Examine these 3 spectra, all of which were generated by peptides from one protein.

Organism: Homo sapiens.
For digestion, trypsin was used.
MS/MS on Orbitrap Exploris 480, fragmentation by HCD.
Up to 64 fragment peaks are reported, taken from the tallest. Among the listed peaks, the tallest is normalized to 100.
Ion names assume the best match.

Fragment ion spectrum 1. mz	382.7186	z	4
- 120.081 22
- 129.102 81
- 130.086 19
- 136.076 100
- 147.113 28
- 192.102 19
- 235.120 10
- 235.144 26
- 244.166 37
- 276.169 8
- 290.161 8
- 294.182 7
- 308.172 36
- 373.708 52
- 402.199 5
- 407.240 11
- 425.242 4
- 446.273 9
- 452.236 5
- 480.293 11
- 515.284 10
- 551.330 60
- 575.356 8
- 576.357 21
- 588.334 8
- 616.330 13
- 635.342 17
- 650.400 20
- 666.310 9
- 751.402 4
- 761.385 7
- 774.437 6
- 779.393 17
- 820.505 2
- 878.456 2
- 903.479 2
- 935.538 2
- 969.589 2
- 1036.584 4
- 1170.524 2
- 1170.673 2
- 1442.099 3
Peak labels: y1 = 147.113; y2 = 244.166; y4 = 480.293; y5 = 551.330; y5^2+ = 276.169; y6 = 650.400; y8 = 820.505; y9 = 935.538; y10 = 1036.584; b8 = 878.456; y1-H2O = 129.102; y1-NH3 = 130.086; a2 = 235.144; internal-HP = 235.120; internal-AVH = 308.172; internal-KTDG = 402.199; internal-VAVH = 407.240; immonium Y = 136.076
Peptide candidates:
* VYTKTDGLVAVHPK | near certain, 99%

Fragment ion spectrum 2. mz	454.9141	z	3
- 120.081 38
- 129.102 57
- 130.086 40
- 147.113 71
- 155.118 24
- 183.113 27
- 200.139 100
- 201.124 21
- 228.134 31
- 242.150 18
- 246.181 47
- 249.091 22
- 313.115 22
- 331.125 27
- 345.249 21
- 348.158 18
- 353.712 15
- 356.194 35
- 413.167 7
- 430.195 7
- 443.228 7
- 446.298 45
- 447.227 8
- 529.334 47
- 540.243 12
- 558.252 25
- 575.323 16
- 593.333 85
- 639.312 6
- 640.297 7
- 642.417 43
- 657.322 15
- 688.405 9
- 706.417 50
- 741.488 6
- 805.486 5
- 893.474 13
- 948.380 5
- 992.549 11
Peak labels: y1 = 147.113; y2 = 246.181; y3 = 345.249; y4 = 446.298; y5 = 593.333; y6 = 706.417; y6^2+ = 353.712; y7 = 805.486; b2 = 228.134; b3 = 356.194; b4 = 443.228; b5 = 558.252; b6 = 657.322; y1-H2O = 129.102; y1-NH3 = 130.086; y5-CH4SO = 529.334; y5-H2O = 575.323; y6-CH4SO = 642.417; y6-H2O = 688.405; y7-CH4SO = 741.488; b5-H2O = 540.243; b6-H2O = 639.312; b6-NH3 = 640.297; a2 = 200.139; internal-TV-H2O = 183.113; internal-TV = 201.124; internal-LQ = 242.150; internal-M(+15.99)T = 249.091; internal-QSD-H2O = 313.115; internal-QSD = 331.125; internal-M(+15.99)TV = 348.158; internal-QSDV = 430.195; internal-M(+15.99)TVV = 447.227
Peptide candidates:
* NLQSDVLM(+15.99)TVVK | near certain, 99%

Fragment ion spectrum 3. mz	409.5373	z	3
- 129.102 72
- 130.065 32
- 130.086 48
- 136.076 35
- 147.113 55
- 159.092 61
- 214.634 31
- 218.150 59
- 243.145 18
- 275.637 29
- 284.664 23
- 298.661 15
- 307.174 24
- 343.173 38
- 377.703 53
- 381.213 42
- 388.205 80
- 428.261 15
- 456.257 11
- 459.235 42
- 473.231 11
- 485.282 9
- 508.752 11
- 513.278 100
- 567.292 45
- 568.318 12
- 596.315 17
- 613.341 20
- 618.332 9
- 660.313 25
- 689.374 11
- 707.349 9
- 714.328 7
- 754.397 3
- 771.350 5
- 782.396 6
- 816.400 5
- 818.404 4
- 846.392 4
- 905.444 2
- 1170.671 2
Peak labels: y1 = 147.113; y2 = 218.150; y3 = 381.213; y4 = 567.292; y5 = 714.328; y6 = 771.350; b3 = 343.173; b4 = 456.257; b5 = 513.278; b6 = 660.313; b7 = 846.392; y1-H2O = 129.102; y1-NH3 = 130.086; y4-NH3^2+ = 275.637; y6-CH4SO = 707.349; b6-CH4SO = 596.315; b7-CH4SO = 782.396; a4 = 428.261; a5 = 485.282; p-CH4SO^3+ = 388.205; immonium Y = 136.076; immonium W = 159.092
Peptide candidates:
* GREIGM(+15.99)WYAK | near certain, 99%

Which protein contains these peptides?
ATP-dependent DNA/RNA helicase DHX36 (DHX36, Q9H2U1).

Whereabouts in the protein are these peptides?
GREIGMWYAK (59-68), NLQSDVLMTVVK (340-351), VYTKTDGLVAVHPK (859-872).

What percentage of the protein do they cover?
Of the 1008 residues in the protein, the peptides cover 36, or 4%.